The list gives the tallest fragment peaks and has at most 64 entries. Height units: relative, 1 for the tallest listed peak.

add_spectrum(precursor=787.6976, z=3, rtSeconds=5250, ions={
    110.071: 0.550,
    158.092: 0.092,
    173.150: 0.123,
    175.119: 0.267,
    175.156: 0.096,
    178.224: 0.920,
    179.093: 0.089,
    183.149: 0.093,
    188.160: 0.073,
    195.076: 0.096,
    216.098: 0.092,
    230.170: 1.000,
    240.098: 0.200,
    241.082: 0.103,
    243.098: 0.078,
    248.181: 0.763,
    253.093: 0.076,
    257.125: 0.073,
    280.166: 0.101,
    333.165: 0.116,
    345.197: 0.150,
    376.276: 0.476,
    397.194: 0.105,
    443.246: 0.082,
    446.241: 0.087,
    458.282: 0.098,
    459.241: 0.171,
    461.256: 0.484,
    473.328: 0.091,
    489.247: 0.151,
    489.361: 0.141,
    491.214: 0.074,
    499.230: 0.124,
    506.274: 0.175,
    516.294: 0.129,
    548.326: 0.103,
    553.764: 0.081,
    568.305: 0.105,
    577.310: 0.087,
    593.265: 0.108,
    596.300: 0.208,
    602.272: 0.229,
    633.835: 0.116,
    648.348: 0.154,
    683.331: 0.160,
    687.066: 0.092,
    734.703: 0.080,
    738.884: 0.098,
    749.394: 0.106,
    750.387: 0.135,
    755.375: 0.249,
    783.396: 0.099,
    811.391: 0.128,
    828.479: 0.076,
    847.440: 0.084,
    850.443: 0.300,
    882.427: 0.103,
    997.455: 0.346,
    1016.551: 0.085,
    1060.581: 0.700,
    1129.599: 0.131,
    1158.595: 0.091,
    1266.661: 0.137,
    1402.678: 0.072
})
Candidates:
1. (tmt)-DNHSQADHS(ph)PLTTAAPFSR - near certain, 99%
Chemical formula: C94[13C]4H151N29[15N]O36P | Theoretical neutral mass: 2360.0749 Da | Precursor error: -1.7 ppm | Matched intensity: 51% | Backbone bonds with an ion: 14 of 18 | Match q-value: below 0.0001
Ions assigned: 175.119 = y1; 506.274 = y4; 577.310 = y5; 648.348 = y6; 749.394 = y7; 850.443 = y8; 1060.581 = y10; 345.197 = b1; 459.241 = b2; 596.300 = b3; 683.331 = b4; 811.391 = b5; 882.427 = b6; 997.455 = b7; 499.230 = b7(2+); 158.092 = y1-NH3; 489.247 = y4-NH3; 1129.599 = y11-H3PO4; 1266.661 = y12-H3PO4; 633.835 = y12-H3PO4(2+); 333.165 = b4-H2O(2+); 397.194 = b5-H2O(2+); 602.272 = b9-H3PO4(2+); 568.305 = a3; 783.396 = a5; 216.098 = int(SQ); 253.093 = int(DH); 110.071 = immonium H; 230.170 = whole tag

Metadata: The biological source of the sample is Mus musculus. Phosphoproteomic comparison of IRE1 knockout mouse embryonic fibroblasts with knockout cells re-expressing HA-tagged IRE1, grown in 25 mM glucose medium. Biological replicates of both genotypes were TMT-labelled, pooled and analysed in a single multiplexed run after phosphopeptide enrichment. The sample: strain: mouse embryonic fibroblasts; material: cells; medium: 25 mM glucose medium; extract: Fe-NTA phosphopeptide enrichment; mixed genotypes: IRE1 knockout and IRE1 knockout with IRE1-HA re-expression. The proteins had been digested by trypsin. For these measurements the instrument was Orbitrap Fusion Lumos and fragmentation was done by HCD.